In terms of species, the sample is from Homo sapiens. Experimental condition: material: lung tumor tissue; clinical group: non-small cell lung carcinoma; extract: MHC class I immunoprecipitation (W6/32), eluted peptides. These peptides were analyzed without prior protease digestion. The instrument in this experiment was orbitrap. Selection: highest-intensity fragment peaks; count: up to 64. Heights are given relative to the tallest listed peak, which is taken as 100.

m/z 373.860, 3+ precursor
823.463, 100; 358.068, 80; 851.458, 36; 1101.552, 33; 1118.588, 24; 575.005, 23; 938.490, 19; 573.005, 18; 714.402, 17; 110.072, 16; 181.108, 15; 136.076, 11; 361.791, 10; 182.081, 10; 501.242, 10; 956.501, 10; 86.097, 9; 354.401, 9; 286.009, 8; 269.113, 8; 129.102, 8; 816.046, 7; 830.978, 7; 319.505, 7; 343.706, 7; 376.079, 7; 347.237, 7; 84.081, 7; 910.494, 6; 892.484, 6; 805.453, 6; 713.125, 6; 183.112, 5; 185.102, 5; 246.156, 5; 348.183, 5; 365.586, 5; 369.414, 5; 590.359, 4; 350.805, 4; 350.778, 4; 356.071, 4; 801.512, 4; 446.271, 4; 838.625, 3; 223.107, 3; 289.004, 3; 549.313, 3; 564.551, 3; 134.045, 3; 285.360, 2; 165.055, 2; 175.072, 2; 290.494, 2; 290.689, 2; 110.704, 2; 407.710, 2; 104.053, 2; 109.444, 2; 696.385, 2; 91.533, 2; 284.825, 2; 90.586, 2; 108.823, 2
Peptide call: RRLSGGSHSY
Conf.: very likely
Chemical formula: C46H74N18O15 | Calculated monoisotopic mass: 1118.5581 Da | Bond coverage: 3 of 9 | Taxon: Homo sapiens
Matched peaks: y1 (182.08), y2 (269.11), b7 (714.40), b8 (851.46), b9 (938.49), b7-H2O (696.39), a8 (823.46), a9 (910.49), Imm-L/I (86.10), Imm-H (110.07), Imm-Y (136.08)